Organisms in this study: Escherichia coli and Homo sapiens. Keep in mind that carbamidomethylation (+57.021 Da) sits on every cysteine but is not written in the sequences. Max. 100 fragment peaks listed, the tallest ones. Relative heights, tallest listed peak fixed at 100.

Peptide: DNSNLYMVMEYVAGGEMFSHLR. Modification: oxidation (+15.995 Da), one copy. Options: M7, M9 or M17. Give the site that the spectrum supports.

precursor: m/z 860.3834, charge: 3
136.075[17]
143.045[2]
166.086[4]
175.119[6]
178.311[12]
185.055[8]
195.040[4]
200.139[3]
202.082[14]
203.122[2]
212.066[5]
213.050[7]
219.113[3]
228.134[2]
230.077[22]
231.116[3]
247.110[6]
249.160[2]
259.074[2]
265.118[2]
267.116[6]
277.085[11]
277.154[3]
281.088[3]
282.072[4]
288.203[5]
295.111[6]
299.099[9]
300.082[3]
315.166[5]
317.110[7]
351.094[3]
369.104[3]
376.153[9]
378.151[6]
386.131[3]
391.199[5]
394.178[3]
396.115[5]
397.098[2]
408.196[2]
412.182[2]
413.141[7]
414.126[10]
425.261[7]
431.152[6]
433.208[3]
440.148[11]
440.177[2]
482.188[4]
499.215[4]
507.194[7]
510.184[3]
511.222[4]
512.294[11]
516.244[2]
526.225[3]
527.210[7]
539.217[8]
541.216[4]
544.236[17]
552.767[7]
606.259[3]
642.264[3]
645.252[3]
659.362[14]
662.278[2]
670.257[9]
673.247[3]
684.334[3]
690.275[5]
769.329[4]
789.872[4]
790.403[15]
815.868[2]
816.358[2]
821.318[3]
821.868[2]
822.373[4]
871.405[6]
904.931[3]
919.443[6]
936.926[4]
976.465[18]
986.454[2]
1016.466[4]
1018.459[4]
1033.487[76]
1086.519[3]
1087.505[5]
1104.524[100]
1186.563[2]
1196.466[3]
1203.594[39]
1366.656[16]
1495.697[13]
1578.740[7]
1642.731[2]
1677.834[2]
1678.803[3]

M9 bears the modification, and the peptide is DNSNLYMVM[+15.9949]EYVAGGEMFSHLR. Take y14²⁺ at 821.868 and y15²⁺ at 871.405: this evidence fits M9 and not M7. Putting the modification on M9 matches y9 at 1033.487, y10 at 1104.524 and y11 at 1203.594; putting it on M17 does not.

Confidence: 99%
Peak annotations: 175.12 [y1 +R] | 288.20 [y2 +L] | 425.26 [y3 +H] | 512.29 [y4 +S] | 659.36 [y5 +F] | 790.40 [y6 +M] | 919.44 [y7 +E] | 976.47 [y8 +G] | 1033.49 [y9 +G] | 1104.52 [y10 +A] | 552.77 [y10²⁺] | 1203.59 [y11 +V] | 1366.66 [y12 +Y] | 1495.70 [y13 +E] | 1642.73 [y14 +M[+15.9949]] | 821.87 [y14²⁺] | 871.41 [y15²⁺ +V] | 936.93 [y16²⁺ +M] | 1018.46 [y17²⁺ +Y] | 230.08 [b2 +DN] | 317.11 [b3 +S] | 431.15 [b4 +N] | 544.24 [b5 +L] | 1016.47 [y9-NH3] | 1086.52 [y10-H2O] | 1087.51 [y10-NH3] | 1186.56 [y11-NH3] | 1578.74 [y14-CH4SO] | 789.87 [y14-CH4SO²⁺] | 904.93 [y16-CH4SO²⁺] | 986.45 [y17-CH4SO²⁺] | 212.07 [b2-H2O] | 213.05 [b2-NH3] | 299.10 [b3-H2O] | 300.08 [b3-NH3] | 413.14 [b4-H2O] | 414.13 [b4-NH3] | 526.23 [b5-H2O] | 527.21 [b5-NH3] | 690.28 [b6-NH3] | 821.32 [b7-NH3] | 1196.47 [b10-NH3] | 202.08 [a2] | 516.24 [a5] | 200.14 [int(NL-CO)] | 203.12 [int(MV-CO)] | 219.11 [int(VM[+15.9949]-CO)] | 228.13 [int(NL)] | 231.12 [int(MV)] | 247.11 [int(VM[+15.9949])] | 249.16 [int(LY-CO)] | 259.07 [int(M[+15.9949]E-H2O)] | 267.12 [int(YM-CO)] | 277.09 [int(M[+15.9949]E)] | 277.15 [int(LY)] | 295.11 [int(YM)] | 315.17 [int(SNL)] | 376.15 [int(VM[+15.9949]E)] | 378.15 [int(MVM[+15.9949])] | 391.20 [int(NLY)] | 394.18 [int(YMV)] | 408.20 [int(LYM)] | 440.15 [int(M[+15.9949]EY)] | 507.19 [int(MVM[+15.9949]E)] | 539.22 [int(VM[+15.9949]EY)] | 541.22 [int(YMVM[+15.9949])] | 136.08 [imm Y] | 822.37 [y14²⁺ M+1]